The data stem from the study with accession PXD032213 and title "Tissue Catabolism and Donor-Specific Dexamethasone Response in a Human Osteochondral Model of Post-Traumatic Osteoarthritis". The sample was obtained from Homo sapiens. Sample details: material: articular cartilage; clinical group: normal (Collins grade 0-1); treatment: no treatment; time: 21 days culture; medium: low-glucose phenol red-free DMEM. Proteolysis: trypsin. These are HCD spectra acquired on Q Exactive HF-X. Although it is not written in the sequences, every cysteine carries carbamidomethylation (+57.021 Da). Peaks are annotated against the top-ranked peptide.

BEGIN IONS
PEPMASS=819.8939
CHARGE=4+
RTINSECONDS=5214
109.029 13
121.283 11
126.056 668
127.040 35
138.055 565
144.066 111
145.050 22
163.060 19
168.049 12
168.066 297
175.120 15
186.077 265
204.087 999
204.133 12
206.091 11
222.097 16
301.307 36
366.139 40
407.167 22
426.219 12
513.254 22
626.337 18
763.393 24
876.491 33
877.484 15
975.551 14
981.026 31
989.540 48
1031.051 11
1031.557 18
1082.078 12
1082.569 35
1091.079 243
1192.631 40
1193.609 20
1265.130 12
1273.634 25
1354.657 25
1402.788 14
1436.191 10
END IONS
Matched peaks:
m/z 138.06: HexNAc fragment oxonium
m/z 144.07: HexNAc fragment oxonium
m/z 168.07: HexNAc-2H2O oxonium
m/z 175.12: y1
m/z 186.08: HexNAc-H2O oxonium
m/z 204.09: HexNAc oxonium
m/z 366.14: HexHexNAc oxonium
m/z 426.22: y3
m/z 513.25: y4
m/z 626.34: y5
m/z 763.39: y6
m/z 876.49: y7
m/z 975.55: y8
m/z 989.54: Y0²⁺
m/z 1091.08: Y1²⁺
m/z 1192.63: Y2²⁺
m/z 1273.63: Y3²⁺
m/z 1354.66: Y4²⁺
m/z 1402.79: y12
Proposed sequence: NSFN[Glycan:HexNAc4Hex3]ISNLLVLHLSHNR
P(correct): 90%
Precursor error: +4.9 ppm
Matched intensity: 73%
Bonds covered: 8 of 16
Protein match: Prolargin (PRELP, P51888)
Residues: 286-302
Organism: Homo sapiens
Measured neutral mass: 3275.546 Da
Residues the ladder does not order: N1-I5, S6-L9, H15-N16